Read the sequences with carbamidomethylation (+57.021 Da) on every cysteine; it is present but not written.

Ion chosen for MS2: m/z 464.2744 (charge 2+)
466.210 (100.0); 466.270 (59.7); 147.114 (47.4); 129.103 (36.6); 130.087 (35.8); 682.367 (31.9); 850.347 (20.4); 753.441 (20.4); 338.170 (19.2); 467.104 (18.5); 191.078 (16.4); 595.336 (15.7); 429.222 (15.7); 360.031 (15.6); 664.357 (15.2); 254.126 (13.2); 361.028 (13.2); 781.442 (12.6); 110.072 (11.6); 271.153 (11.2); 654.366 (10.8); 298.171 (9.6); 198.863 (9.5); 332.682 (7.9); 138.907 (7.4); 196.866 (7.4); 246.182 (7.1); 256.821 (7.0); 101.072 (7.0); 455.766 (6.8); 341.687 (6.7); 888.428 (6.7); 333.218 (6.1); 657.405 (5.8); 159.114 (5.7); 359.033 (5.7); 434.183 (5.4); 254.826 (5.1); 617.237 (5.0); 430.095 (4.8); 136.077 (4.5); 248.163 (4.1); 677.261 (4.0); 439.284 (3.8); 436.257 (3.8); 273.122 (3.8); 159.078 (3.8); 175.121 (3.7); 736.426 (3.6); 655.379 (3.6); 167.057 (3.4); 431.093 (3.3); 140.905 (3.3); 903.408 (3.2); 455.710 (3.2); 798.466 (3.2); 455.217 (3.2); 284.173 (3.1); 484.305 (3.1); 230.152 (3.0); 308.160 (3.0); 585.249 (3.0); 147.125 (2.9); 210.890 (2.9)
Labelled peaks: 147.114 is y1; 129.103 is y1-H2O; 130.087 is y1-NH3; 682.367 is b6; 753.441 is a7; 595.336 is b5; 664.357 is b6-H2O; 254.126 is b2-NH3; 781.442 is b7; 271.153 is b2; 298.171 is b5²⁺; 332.682 is b6-H2O²⁺; 246.182 is y2; 101.072 is Imm-Q; 455.766 is parent-NH3²⁺; 341.687 is b6²⁺; 333.218 is y3; 657.405 is y6
Candidate: NRPVQSVK
Est. probability: 95%
PTMs: none
Chemical formula: C39H70N14O12
Intensity explained: 40%
Backbone bonds with an ion: 4 of 7
Protein: Mitochondrial import inner membrane translocase subunit TIM21 (TIM21, Q59VW7)
Order not fixed by the main ion series: N1-R2, P3-Q5

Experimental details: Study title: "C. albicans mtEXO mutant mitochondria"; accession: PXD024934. organism=Candida albicans. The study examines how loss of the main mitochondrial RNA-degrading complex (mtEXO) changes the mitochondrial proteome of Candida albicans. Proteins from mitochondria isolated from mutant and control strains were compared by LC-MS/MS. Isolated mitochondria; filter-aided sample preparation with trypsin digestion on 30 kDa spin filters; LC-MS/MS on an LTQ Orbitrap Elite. Sample conditions: material: isolated mitochondria; extract: FASP trypsin digest. Digestion of the proteins employed trypsin. Which instrument and fragmentation? LTQ Orbitrap Elite and HCD.